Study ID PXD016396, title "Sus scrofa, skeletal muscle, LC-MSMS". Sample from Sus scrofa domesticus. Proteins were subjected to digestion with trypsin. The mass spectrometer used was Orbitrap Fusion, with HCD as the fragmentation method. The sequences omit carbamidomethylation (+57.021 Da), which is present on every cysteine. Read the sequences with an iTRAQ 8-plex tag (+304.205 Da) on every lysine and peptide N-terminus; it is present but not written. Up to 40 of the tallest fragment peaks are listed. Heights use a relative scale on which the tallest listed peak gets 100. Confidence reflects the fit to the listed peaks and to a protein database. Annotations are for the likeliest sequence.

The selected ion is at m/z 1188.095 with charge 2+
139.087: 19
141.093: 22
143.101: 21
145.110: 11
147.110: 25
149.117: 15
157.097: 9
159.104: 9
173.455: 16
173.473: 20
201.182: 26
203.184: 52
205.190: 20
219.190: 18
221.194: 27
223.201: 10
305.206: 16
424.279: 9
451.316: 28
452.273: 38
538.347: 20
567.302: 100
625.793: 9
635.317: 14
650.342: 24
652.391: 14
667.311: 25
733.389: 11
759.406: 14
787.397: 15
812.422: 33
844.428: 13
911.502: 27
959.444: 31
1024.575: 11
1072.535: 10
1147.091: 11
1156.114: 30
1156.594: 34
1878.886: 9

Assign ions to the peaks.
567.30 [b2] | 452.27 [b1] | 812.42 [y4] | 959.44 [b6-CH4SO] | 451.32 [y1] | 911.50 [y5] | 667.31 [b9-H2O²⁺] | 650.34 [b3-CH4SO] | 538.35 [y2] | 787.40 [b4-CH4SO] | 652.39 [y3] | 844.43 [b5-CH4SO] | 1024.58 [y6] | 1072.54 [b7-CH4SO] | 424.28 [a1] | 625.79 [b8²⁺]

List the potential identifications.
FDM(+15.99)HGDINTIVCNSK (prob. 0.99)

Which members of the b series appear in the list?
b1, b2 and b8.

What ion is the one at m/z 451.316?
The peak at m/z 451.316 is assigned to y1, which represents the last residue (K), charge 1+.

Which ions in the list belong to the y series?
y1, y2, y3, y4, y5 and y6.

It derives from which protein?
Galectin-1 (LGALS1, Q49I35), residues 50 to 64 (not unique: other genes encoding it, 5).